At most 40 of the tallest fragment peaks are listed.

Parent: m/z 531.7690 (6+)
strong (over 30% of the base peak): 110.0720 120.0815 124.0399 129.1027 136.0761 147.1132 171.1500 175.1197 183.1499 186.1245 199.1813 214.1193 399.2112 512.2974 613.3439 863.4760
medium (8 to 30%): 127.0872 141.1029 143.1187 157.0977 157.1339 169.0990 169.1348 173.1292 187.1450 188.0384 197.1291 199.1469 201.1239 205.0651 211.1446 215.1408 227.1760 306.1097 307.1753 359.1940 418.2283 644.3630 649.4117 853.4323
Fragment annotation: 175.1197: y1, 399.2112: y3, 512.2974: y4, 613.3439: y5, 307.1753: y5++, 853.4323: y24+++, 214.1193: b2, 186.1245: a2, 110.0720: imm H
Assignment: NVGM(ox)PIAM(ox)LLHTDGAHERPGGDATVTISHR (tentative)

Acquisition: The sample originates from Homo sapiens. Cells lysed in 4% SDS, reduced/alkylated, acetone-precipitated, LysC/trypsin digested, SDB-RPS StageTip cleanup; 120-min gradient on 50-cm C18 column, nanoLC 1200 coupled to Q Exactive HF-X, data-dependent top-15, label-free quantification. Sample details: strain: U-2 OS; material: cells. Digestion: trypsin. Fragmentation by HCD.